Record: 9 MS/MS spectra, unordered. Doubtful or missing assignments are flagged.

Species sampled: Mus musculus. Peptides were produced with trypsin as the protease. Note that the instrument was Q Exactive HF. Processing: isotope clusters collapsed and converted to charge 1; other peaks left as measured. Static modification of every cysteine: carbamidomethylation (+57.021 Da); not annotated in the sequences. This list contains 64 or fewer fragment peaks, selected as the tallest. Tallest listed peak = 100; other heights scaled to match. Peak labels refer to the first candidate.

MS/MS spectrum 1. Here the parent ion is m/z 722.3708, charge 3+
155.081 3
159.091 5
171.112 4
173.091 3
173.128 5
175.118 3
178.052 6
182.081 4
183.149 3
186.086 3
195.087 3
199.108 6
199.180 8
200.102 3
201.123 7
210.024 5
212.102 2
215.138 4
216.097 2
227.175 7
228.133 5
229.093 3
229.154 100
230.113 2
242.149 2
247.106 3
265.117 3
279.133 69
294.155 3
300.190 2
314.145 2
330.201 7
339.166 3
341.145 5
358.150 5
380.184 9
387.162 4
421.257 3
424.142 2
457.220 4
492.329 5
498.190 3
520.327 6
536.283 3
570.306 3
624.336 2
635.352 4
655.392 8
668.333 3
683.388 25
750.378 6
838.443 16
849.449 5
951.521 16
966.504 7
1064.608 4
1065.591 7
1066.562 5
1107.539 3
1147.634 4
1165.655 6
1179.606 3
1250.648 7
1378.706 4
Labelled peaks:
ion	m/z
y2 +PL	229.154
y3 +T	330.201
b2 +LL	227.175
b5 +VGH	520.327
b6 +Y	683.388
b9 +PEG	966.504
b11 +VN	1179.606
b12 +A	1250.648
b13 +Q	1378.706
y7-H2O	668.333
a2	199.180
a5	492.329
a6	655.392
int. GAT-H2O	212.102
int. GAT	230.113
int. VGH	294.155
int. NAQ	314.145
int. GHY	358.150
int. TNNG	387.162
int. VGHY	457.220
Leading candidate: LLVGHYPEGVNAQTNNGATPL
Estimated confidence: confident, 99%

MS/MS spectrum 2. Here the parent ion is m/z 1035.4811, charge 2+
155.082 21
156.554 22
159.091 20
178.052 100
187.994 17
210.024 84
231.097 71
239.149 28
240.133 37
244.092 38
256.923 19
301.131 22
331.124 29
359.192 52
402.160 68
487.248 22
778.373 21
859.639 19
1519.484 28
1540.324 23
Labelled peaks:
ion	m/z
y2 +PD	231.097
y3 +K	359.192
y4 +Q	487.248
y6 +YQ	778.373
b4	402.160
int. SQD	331.124
immonium W	159.091
Leading candidate: ASQDISNYLNWYQQKPD
Estimated confidence: probable, 90%

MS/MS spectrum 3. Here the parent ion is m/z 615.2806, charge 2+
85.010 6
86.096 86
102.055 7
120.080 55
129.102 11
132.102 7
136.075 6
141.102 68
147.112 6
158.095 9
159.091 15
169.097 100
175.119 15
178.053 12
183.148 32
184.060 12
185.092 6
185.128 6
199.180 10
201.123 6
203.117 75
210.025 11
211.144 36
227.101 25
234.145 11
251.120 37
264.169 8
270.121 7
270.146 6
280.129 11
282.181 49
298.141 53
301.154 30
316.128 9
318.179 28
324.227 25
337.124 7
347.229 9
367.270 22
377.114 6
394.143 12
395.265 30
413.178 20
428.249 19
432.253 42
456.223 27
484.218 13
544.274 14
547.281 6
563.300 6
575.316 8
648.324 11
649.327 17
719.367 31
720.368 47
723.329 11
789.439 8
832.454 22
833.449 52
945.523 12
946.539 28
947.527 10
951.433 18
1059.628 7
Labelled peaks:
ion	m/z
y1 +K	147.112
y2 +S	234.145
y3 +L	347.229
y5 +SE	563.300
y6 +C	723.329
y8 +DI	951.433
b3 +FMD	394.143
y1-H2O	129.102
a2	251.120
immonium L/I	86.096
immonium E	102.055
immonium F	120.080
Leading candidate: FMDICSELSK
Estimated confidence: probable, 90%

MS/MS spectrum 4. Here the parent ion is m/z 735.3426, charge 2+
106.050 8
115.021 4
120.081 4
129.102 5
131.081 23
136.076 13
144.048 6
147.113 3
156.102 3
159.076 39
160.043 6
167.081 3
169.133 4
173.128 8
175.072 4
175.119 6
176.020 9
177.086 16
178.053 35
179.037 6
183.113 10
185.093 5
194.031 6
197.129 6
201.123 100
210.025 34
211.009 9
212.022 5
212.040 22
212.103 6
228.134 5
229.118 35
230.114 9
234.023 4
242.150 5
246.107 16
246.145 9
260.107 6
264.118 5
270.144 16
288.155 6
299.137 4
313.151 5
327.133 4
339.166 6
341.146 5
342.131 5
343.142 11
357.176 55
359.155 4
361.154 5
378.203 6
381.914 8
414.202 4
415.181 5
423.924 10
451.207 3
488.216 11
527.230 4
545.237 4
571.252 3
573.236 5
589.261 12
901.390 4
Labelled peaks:
ion	m/z
y1 +S	106.050
y2 +A	177.086
y3 +S	264.118
b2 +DI	229.118
b3 +Q	357.176
b4 +M	488.216
b5 +T	589.261
y2-H2O	159.076
y3-H2O	246.107
b3-H2O	339.166
b5-H2O	571.252
a2	201.123
int. SS	175.072
int. TQ-H2O	212.103
int. TQ	230.114
int. IQ	242.150
int. QM	260.107
int. SSL-H2O	270.144
int. SSL	288.155
int. QMT-H2O	343.142
int. QMT	361.154
Leading candidate: DIQMTQTTSSLSAS
Estimated confidence: confident, 99%

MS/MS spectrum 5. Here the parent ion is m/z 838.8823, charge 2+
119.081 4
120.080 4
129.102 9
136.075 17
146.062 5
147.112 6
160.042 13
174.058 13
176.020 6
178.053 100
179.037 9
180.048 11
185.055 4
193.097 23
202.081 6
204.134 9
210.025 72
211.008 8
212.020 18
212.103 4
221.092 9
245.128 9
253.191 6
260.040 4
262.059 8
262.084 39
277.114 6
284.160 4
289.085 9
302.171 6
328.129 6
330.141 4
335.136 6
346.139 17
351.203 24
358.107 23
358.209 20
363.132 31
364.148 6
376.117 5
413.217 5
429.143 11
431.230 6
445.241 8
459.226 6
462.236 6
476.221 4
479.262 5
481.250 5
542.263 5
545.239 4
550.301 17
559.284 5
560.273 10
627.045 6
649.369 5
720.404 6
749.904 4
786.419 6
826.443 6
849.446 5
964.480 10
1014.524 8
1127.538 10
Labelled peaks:
ion	m/z
y1 +K	147.112
y2 +G	204.134
y3 +F	351.203
y4 +Q	479.262
y5 +A	550.301
y6 +V	649.369
y7 +A	720.404
y8 +E	849.446
y9 +D	964.480
y10 +Y	1127.538
b2 +GY	221.092
b3 +N	335.136
y1-H2O	129.102
y4-NH3	462.236
a2	193.097
int. NSQ	330.141
immonium F	120.080
immonium Y	136.075
Leading candidate: GYNSQYDEAVAQFGK
Estimated confidence: confident, 99%

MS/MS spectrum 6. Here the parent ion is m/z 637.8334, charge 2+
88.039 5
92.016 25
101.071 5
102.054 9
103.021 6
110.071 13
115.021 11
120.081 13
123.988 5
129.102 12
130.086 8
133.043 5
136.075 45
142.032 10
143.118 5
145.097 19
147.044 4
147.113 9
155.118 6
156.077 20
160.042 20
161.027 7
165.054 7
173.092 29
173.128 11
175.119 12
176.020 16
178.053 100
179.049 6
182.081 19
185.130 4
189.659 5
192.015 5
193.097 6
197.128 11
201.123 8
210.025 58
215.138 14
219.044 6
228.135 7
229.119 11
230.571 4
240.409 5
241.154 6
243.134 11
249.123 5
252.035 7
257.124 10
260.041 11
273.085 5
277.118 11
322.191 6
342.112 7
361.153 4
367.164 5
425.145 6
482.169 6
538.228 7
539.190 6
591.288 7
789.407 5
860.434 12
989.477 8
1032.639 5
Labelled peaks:
ion	m/z
y1 +K	147.113
y7	789.407
y8 +A	860.434
y9 +E	989.477
b2 +TA	173.092
y1-H2O	129.102
y1-NH3	130.086
a2	145.097
immonium D	88.039
immonium Q	101.071
immonium E	102.054
Leading candidate: TALEATDNQAIK
Estimated confidence: probable, 85%
Alternative assignments: anything else (unlikely, 15%)

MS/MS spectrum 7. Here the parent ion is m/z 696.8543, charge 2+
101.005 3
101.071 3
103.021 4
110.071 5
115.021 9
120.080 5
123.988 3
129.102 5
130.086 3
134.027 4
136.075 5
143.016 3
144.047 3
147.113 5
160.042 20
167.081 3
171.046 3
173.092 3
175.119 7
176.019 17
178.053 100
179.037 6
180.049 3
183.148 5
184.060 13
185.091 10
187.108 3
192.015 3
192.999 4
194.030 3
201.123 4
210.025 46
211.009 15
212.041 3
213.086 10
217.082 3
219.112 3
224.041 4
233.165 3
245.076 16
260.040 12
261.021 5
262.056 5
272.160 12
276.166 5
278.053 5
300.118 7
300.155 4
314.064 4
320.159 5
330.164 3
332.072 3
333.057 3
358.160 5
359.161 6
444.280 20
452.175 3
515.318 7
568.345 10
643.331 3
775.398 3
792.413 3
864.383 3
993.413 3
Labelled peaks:
ion	m/z
y1 +K	147.113
y4 +PSL	444.280
y5 +A	515.318
b2 +PD	213.086
b3 +S	300.118
y1-H2O	129.102
y1-NH3	130.086
y7-NH3	775.398
a2	185.091
immonium Y	136.075
Leading candidate: PDSSTINYAPSLK
Estimated confidence: probable, 85%
Alternative assignments: anything else (unlikely, 15%)

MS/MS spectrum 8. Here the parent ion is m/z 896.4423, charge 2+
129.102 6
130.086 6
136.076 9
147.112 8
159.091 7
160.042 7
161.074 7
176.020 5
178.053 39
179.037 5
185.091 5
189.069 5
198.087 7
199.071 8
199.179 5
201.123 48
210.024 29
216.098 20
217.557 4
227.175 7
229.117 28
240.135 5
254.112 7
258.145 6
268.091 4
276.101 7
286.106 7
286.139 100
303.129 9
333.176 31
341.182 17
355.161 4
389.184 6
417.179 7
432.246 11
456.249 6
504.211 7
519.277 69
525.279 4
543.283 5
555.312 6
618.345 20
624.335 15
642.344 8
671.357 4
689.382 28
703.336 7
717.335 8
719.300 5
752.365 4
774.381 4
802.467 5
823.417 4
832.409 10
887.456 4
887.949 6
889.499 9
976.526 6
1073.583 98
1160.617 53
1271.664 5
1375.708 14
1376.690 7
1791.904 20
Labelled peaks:
ion	m/z
y1 +K	147.112
y3 +GE	333.176
y4 +V	432.246
y5 +S	519.277
y6 +V	618.345
y7 +A	689.382
y8 +L	802.467
y9 +S	889.499
y10 +S	976.526
y11 +P	1073.583
y12 +S	1160.617
y14 +SQ	1375.708
b2 +DI	229.117
b3 +G	286.139
b4 +M	417.179
b5 +S	504.211
b7 +QS	719.300
y1-H2O	129.102
y1-NH3	130.086
a2	201.123
a3	258.145
a4	389.184
int. GM-CO	161.074
int. SP	185.091
int. GM	189.069
int. SQ-H2O	198.087
int. SQ	216.098
int. GMS	276.101
int. SQS	303.129
int. PSSLAV	555.312
Leading candidate: DIGMSQSPSSLAVSVGEK
Estimated confidence: likely, 75%
Alternative assignments: anything else (unlikely, 25%)

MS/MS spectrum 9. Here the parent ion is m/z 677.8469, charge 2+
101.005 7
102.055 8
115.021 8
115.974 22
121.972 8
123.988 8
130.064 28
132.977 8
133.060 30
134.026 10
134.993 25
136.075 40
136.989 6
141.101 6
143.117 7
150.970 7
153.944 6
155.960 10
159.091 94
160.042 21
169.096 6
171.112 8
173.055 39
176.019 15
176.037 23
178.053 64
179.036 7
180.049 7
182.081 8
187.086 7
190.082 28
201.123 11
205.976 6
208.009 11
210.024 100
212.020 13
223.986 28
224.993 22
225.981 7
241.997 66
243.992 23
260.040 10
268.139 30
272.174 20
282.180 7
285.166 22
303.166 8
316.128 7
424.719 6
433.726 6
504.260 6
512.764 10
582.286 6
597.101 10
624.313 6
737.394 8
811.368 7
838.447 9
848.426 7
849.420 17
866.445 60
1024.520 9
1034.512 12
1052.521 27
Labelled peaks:
ion	m/z
y1 +N	133.060
y2 +G	190.082
y3 +I	303.166
b2 +QR	285.166
b6	624.313
b7 +L	737.394
b8 +E	866.445
b8^2+	433.726
b9 +W	1052.521
y2-NH3	173.055
b2-NH3	268.139
b8-H2O	848.426
b8-NH3	849.420
b8-H2O^2+	424.719
b9-H2O	1034.512
a8	838.447
int. PGQGLE	582.286
immonium E	102.055
immonium W	159.091
Leading candidate: QRPGQGLEWIGN
Estimated confidence: confident, 99%